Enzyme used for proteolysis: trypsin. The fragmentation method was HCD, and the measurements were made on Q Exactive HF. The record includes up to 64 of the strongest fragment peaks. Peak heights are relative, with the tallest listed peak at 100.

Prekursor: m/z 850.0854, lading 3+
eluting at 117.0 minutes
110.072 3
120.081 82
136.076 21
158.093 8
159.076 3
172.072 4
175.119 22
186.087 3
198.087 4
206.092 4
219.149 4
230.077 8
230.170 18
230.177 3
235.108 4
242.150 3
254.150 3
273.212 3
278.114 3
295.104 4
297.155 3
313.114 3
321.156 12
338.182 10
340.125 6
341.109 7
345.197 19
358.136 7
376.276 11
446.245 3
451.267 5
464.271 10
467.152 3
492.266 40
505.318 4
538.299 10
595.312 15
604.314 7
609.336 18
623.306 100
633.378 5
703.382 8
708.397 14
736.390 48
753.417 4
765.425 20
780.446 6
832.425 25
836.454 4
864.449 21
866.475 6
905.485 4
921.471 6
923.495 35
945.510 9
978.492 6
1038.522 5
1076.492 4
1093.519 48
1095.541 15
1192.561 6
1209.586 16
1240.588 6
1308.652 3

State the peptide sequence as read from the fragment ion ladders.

In neutral form, the 3+ precursor at m/z 850.0854 has a mass of 2547.234 Da.

y ions read from the C-terminal end; the starting point is water plus a proton (19.018):
y1 175.119: +156.101 = R
y2 338.182: +163.063 = Y
y3 451.267: +113.085 = L/I
y4 538.299: +87.032 = S
y5 609.336: +71.037 = A
y6 708.397: +99.061 = V
y7 765.425: +57.028 = G
y8 866.475: +101.050 = T
y9 923.495: +57.020 = G
y10 1038.522: +115.027 = D
y11 1095.541: +57.019 = G
y12 1209.586: +114.045 = N
y13 1308.652: +99.066 = V
Taking the last y ion from MH+ leaves 1239.59 = residues left unassigned

Start at 1.007 (a proton) and follow the b series from the N-terminus:
b1 345.197: +344.190 = D with the terminal +229.16
b2 492.266: +147.069 = F
b3 623.306: +131.040 = M
b4 736.390: +113.084 = L/I
b5 864.449: +128.059 = Q
b6 921.471: +57.022 = G
b7 978.492: +57.021 = G
b8 1093.519: +115.027 = D
b9 1240.588: +147.069 = F

The match is the peptide (tmt)-DFMIQGGDFVNGDGTGVASIYR. Its calculated mass is 2547.227 Da. The ladders do not distinguish L from I.

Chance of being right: 99%
Fragment ions: y1 at 175.12, y2 at 338.18, y3 at 451.27, y4 at 538.30, y5 at 609.34, y6 at 708.40, y7 at 765.43, y8 at 866.48, y9 at 923.50, y10 at 1038.52, y11 at 1095.54, y12 at 1209.59, y13 at 1308.65, b1 at 345.20, b2 at 492.27, b3 at 623.31, b4 at 736.39, b5 at 864.45, b6 at 921.47, b7 at 978.49, b8 at 1093.52, b9 at 1240.59, y1-NH3 at 158.09, y2-NH3 at 321.16, y9-H2O at 905.49, y12-NH3 at 1192.56, b8-NH3 at 1076.49, a2 at 464.27, a3 at 595.31, a5 at 836.45, int. GT at 159.08, int. NG at 172.07, int. QG at 186.09, int. GGD at 230.08, int. IQ at 242.15, int. QGGD at 358.14, F immonium at 120.08, Y immonium at 136.08, cleaved tag at 230.17